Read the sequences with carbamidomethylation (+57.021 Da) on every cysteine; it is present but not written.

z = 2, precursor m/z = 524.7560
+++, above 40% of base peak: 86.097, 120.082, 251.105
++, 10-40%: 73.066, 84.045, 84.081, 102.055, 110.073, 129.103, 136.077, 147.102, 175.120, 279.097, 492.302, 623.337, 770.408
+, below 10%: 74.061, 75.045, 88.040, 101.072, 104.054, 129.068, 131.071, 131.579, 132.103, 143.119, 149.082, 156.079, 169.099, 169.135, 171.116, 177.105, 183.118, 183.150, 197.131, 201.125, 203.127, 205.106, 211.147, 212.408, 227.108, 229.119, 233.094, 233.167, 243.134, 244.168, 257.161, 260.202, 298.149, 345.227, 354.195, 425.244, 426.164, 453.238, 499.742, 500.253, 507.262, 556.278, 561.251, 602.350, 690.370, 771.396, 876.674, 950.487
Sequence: DYFMFAVR 98%
Mods: none
Chemical formula: C50H69N11O12S
Cleavages seen: 5 of 7
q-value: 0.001
Source protein: Opioid growth factor receptor (OGFR, Q9NZT2)
Position in protein: 255-262
Precursor neutral mass: 1047.497 Da
Cleavage: one end was not made by the enzyme
Residues the ladder does not order: D1-Y2, A6-V7
Peaks accounted for: 175.120 -> y1+, 345.227 -> y3+, 492.302 -> y4+, 623.337 -> y5+, 770.408 -> y6+, 279.097 -> b2+, 426.164 -> b3+, 257.161 -> y2-NH3+, 88.040 -> a1+, 251.105 -> a2+, 104.054 -> immonium M, 120.082 -> immonium F, 136.077 -> immonium Y

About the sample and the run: Sample: Homo sapiens. Digestion enzyme: trypsin. Which instrument and fragmentation? Q Exactive and HCD.